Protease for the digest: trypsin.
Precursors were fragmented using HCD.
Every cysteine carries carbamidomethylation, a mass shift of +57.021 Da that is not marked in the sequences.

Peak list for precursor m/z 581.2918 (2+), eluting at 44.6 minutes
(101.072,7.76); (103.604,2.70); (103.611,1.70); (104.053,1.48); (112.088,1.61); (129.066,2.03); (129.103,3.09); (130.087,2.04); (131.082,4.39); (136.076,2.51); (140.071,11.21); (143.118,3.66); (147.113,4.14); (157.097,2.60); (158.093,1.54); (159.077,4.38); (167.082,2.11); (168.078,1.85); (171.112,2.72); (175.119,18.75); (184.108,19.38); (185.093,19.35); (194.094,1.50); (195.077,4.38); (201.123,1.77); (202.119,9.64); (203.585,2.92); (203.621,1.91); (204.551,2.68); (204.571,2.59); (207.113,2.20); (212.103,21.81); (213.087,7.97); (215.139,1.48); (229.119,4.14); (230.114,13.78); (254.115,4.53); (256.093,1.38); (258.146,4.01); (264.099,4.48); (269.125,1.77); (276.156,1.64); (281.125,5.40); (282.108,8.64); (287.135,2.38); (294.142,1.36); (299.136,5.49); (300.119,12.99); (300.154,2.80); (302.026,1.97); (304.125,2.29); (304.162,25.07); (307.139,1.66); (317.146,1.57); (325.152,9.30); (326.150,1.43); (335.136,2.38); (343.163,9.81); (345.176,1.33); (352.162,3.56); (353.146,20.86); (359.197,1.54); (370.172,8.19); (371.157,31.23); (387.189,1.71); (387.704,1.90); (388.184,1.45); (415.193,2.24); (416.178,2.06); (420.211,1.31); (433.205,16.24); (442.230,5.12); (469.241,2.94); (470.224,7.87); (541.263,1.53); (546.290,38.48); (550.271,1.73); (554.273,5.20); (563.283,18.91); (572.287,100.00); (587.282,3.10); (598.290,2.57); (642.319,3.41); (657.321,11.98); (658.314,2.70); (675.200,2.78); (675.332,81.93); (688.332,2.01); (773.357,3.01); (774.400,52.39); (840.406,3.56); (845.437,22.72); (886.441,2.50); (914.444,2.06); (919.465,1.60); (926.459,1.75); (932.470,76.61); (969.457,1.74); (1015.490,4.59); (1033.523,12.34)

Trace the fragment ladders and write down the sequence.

The precursor ion at m/z 581.2918 carries charge 2+, so its neutral mass is 1160.569 Da.

The y series is read from the C-terminus and starts from water plus a proton (19.018):
y1 175.119: +156.101 = R
y2 304.162: +129.043 = E
y3 433.205: +129.043 = E
y4 546.290: +113.085 = L/I
y5 675.332: +129.042 = E
y6 774.400: +99.068 = V
y7 845.437: +71.037 = A
y8 932.470: +87.033 = S
y9 1033.523: +101.053 = T
Last y ion to whole peptide (MH+): 128.05 = Q

The b series goes from the N-terminus, and its starting value is a proton (1.007):
b2 230.114: +229.107 = maybe Q + T; order not shown
b3 317.146: +87.032 = S
b4 388.184: +71.038 = A

For the matched peptide, QTSAVELEER, the calculated mass is 1160.567 Da. Telling L from I takes more than these masses.

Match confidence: almost certain
Interpreted peaks:
101.072	a1
112.088	immonium R-NH3
131.082	int(SA-CO)
143.118	int(AV-CO)
158.093	y1-NH3
159.077	int(SA)
171.112	int(AV)
175.119	y1
201.123	int(VE-CO)
202.119	a2
212.103	b2-H2O
213.087	b2-NH3
229.119	int(VE)
230.114	b2
258.146	int(SAV)
287.135	y2-NH3
299.136	b3-H2O
300.119	b3-NH3
300.154	int(AVE)
304.162	y2
317.146	b3
370.172	b4-H2O
371.157	b4-NH3
387.189	int(SAVE)
387.704	y6++
388.184	b4
415.193	y3-H2O
416.178	y3-NH3
433.205	y3
469.241	b5-H2O
470.224	b5-NH3
546.290	y4
572.287	prec-H2O++
598.290	b6-H2O
657.321	y5-H2O
675.332	y5
774.400	y6
840.406	b8-H2O
845.437	y7
932.470	y8
969.457	b9-H2O
1033.523	y9